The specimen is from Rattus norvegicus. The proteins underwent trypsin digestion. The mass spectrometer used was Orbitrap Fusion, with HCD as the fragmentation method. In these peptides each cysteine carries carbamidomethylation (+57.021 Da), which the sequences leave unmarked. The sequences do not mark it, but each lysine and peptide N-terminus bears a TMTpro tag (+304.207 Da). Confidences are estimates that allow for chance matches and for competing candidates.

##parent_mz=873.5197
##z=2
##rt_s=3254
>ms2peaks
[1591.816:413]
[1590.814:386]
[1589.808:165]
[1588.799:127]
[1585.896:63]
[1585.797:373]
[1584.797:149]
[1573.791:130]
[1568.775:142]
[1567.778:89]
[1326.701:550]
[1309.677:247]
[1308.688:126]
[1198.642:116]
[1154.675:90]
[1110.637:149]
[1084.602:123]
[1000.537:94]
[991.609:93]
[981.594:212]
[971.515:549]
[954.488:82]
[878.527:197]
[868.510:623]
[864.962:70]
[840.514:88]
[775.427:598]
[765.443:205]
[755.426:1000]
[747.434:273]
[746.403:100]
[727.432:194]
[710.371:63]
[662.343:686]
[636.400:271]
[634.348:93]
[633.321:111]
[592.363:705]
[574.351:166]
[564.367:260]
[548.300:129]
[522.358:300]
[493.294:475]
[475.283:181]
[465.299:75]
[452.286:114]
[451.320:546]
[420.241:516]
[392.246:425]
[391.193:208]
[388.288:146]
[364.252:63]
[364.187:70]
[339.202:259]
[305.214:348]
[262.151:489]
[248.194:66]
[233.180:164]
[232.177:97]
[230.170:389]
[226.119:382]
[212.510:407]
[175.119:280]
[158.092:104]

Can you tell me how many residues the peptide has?
The peptide is 10 residues long.

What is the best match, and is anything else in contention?
STVYIIENAK, almost certain, 99%

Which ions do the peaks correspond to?
305.21 → cleaved tag
364.19 → TVY internal
364.25 → a1
392.25 → b1
451.32 → y1
465.30 → a2
475.28 → b2-H2O
493.29 → b2
522.36 → y2
564.37 → a3
574.35 → b3-H2O
592.36 → b3
636.40 → y3
727.43 → a4
747.43 → y4-H2O
755.43 → b4
765.44 → y4
840.51 → a5
868.51 → b5
878.53 → y5
981.59 → b6
991.61 → y6
1110.64 → b7
1154.68 → y7
Apparently also in the isolation window: DQNLPQILEESR (2+), giving y1 175.12, y2 262.15, y3 391.19, b2 548.30, y5 633.32, b3 662.34, y6 746.40, b4 775.43, y8 971.52, b6 1000.54, y9 1084.60, y10 1198.64, y11 1326.70